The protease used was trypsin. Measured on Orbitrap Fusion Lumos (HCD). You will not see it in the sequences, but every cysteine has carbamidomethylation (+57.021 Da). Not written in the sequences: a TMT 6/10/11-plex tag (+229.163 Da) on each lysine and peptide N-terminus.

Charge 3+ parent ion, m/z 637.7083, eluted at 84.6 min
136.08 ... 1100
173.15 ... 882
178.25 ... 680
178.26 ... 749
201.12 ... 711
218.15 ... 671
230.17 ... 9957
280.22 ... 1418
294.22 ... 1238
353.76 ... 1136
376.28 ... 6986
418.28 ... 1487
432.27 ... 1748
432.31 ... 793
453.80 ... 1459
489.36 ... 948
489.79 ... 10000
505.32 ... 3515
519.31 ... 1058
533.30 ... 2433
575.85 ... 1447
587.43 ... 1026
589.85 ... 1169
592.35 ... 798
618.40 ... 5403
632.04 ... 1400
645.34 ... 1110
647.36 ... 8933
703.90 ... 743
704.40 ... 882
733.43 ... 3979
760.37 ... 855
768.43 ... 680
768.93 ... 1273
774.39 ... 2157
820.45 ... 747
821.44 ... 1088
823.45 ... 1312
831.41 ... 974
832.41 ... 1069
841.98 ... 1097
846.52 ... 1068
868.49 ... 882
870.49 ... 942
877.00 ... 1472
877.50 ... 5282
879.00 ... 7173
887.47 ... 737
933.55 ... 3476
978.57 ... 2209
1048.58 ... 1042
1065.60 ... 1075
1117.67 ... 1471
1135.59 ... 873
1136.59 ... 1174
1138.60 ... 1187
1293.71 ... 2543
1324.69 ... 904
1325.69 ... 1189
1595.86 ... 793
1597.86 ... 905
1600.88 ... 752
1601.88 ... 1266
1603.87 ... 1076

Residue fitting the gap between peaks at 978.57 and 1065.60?
The gap equals 87.03 and corresponds to serine (S), which has a residue mass of 87.03.

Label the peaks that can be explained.
- 376.28: y1
- 505.32: y2
- 618.40: y3
- 733.43: y4
- 846.52: y5
- 933.55: y6
- 1048.58: y7
- 1324.69: y9
- 587.43: b1
- 294.22: b1²⁺
- 432.27: b3²⁺
- 978.57: b4
- 489.79: b4²⁺
- 1065.60: b5
- 533.30: b5²⁺
- 589.85: b6²⁺
- 1293.71: b7
- 647.36: b7²⁺
- 703.90: b8²⁺
- 768.43: b9²⁺
- 201.12: int SL
- 230.17: cleaved tag
- 704.40: b8²⁺ isotope
- 1325.69: y9 isotope

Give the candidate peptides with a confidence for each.
KFEDSLDLEK
Certainty: secure

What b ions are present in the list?
b1, b3, b4, b5, b6, b7, b8 and b9.

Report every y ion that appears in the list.
y1, y2, y3, y4, y5, y6, y7 and y9.